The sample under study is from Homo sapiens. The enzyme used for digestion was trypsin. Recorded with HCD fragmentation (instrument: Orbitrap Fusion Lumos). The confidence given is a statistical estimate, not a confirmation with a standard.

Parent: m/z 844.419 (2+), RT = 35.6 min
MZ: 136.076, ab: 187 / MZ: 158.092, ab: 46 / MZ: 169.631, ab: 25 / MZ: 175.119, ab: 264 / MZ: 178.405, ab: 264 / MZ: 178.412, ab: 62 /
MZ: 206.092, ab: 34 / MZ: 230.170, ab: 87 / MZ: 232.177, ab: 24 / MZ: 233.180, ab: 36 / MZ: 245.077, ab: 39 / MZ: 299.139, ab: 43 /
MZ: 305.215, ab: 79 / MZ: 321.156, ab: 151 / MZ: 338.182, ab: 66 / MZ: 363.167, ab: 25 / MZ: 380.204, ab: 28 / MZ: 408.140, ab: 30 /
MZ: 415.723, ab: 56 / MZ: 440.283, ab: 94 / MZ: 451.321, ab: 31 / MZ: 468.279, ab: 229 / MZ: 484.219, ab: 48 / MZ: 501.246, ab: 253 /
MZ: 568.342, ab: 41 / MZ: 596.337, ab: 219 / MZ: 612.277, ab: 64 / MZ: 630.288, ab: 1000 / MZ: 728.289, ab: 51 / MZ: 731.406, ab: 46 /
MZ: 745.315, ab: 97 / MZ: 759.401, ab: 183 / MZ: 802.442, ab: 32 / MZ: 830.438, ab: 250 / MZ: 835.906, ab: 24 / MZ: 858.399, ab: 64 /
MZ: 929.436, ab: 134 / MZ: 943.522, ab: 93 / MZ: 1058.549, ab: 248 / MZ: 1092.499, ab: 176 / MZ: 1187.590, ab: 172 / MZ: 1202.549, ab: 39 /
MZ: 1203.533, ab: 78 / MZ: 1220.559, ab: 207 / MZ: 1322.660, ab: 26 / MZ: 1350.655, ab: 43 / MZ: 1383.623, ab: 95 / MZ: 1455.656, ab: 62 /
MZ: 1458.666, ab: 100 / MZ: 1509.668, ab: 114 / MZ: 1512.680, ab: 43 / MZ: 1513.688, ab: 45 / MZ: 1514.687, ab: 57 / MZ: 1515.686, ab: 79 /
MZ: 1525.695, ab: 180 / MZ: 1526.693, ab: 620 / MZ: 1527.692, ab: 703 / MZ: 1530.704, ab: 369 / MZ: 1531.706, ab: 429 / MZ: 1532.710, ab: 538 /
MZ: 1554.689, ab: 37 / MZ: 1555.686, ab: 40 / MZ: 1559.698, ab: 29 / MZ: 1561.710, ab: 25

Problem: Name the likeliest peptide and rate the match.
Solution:
- (+304.21)-YQYAIDEYYR (confident, 99%)

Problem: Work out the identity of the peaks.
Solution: [(136.076, "Imm-Y"), (158.092, "y1-17"), (175.119, "y1"), (245.077, "internal DE"), (305.215, "cleaved tag"), (321.156, "y2-17"), (338.182, "y2"), (363.167, "internal QYA"), (408.140, "internal DEY"), (440.283, "a1"), (468.279, "b1"), (484.219, "y3-17"), (501.246, "y3"), (568.342, "a2"), (596.337, "b2"), (612.277, "y4-18"), (630.288, "y4"), (728.289, "y5-17"), (731.406, "a3"), (745.315, "y5"), (759.401, "b3"), (802.442, "a4"), (830.438, "b4"), (835.906, "p-17^2+"), (858.399, "y6"), (929.436, "y7"), (943.522, "b5"), (1058.549, "b6"), (1092.499, "y8"), (1187.590, "b7"), (1202.549, "y9-18"), (1203.533, "y9-17"), (1220.559, "y9"), (1322.660, "a8"), (1350.655, "b8")]